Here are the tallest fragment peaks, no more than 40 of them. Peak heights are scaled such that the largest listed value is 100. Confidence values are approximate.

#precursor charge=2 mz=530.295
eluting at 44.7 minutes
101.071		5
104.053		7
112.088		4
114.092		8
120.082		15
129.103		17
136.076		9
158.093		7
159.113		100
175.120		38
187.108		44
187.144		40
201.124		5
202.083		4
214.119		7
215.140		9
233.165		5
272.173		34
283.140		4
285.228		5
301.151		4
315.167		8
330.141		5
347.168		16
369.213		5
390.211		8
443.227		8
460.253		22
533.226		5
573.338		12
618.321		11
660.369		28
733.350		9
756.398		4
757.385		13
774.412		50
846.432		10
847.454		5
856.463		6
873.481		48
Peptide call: SVVNSLIGDR, near certain, 99%
Mods: none
Elemental formula: C44H78N14O16
Calculated mass: 1058.5720 Da
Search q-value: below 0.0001
Source protein: Protein HflK (hflK, A0AAE6ITY0)
Annotation:
175.120 → y1 +R
347.168 → y3 +GD
460.253 → y4 +I
573.338 → y5 +L
660.369 → y6 +S
774.412 → y7 +N
873.481 → y8 +V
187.108 → b2 +SV
158.093 → y1-NH3
330.141 → y3-NH3
443.227 → y4-NH3
756.398 → y7-H2O
757.385 → y7-NH3
856.463 → y8-NH3
159.113 → a2
201.124 → int SL
202.083 → int NS
214.119 → int VN
283.140 → int VNS-H2O
301.151 → int VNS
315.167 → int NSL
112.088 → imm R-NH3

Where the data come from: Recorded for this sample: material: cell pellet. The protease used was trypsin. Spectra were acquired on Q Exactive.